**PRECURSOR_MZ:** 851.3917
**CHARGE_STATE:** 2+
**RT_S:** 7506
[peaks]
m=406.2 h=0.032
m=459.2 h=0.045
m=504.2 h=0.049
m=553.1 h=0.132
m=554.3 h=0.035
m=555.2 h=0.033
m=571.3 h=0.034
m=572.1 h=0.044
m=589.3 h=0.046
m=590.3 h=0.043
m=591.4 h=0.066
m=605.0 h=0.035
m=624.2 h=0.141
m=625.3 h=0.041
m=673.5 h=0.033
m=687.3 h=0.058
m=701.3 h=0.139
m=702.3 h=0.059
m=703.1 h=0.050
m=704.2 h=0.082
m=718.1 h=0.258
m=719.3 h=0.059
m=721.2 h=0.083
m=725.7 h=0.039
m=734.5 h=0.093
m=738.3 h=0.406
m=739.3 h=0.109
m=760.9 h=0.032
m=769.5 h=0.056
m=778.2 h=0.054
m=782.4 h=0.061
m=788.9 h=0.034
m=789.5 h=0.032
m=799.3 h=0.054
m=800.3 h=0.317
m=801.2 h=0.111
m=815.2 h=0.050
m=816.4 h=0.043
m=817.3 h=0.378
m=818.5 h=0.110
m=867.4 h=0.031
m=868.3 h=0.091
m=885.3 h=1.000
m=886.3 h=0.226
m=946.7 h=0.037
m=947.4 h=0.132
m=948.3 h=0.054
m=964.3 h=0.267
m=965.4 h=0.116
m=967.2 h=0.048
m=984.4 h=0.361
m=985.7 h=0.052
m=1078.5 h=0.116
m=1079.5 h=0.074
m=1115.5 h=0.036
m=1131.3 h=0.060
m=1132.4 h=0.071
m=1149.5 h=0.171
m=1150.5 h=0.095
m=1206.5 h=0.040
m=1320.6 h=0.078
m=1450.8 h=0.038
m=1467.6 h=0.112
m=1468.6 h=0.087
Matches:
1. ILDDNFVFNAGNFSE - confident
Chemical formula: C77H108N18O26
Theoretical neutral mass: 1700.7682 Da
Source protein: Sporulation-specific protein 15 (spo15, Q10411)
Neutral mass: 1700.769 Da
Order taken from the database: I1-N5, S14-E15
Explained peaks: {"885.3": "y8", "738.3": "y7", "817.3": "b7", "984.4": "y9", "800.3": "b7-NH3", "964.3": "b8", "718.1": "b6", "886.3": "y8 isotope", "1149.5": "b10", "624.2": "y6", "701.3": "b6-NH3", "947.4": "b8-NH3", "553.1": "y5 or b5-H2O", "965.4": "b8 isotope", "1078.5": "b9", "1467.6": "b13", "801.2": "b7-NH3 isotope", "818.5": "b7 isotope", "739.3": "y7 isotope", "1150.5": "b10 isotope", "868.3": "y8-NH3", "1468.6": "b13 isotope", "721.2": "y7-NH3", "1320.6": "b12", "1079.5": "b9 isotope", "702.3": "b6-NH3 isotope", "719.3": "b6 isotope", "948.3": "b8-NH3 isotope", "799.3": "b7-H2O", "625.3": "y6 isotope", "1206.5": "b11", "571.3": "b5", "867.4": "y8-H2O"}

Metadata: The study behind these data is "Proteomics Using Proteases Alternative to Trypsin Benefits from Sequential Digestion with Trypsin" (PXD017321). Sampled organism(s): Schizosaccharomyces pombe OY26. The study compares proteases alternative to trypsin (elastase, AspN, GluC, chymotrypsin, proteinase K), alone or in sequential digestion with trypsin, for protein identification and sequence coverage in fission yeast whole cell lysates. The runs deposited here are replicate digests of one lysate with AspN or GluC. Recorded for this sample: strain: oy26; material: whole cell lysate; extract: in-gel digest with GluC. The proteins had been digested by Glu-C. Fragment spectra were generated by CID and measured on LTQ Orbitrap Elite. Fragment masses are of low resolution, good to about 0.5 m/z.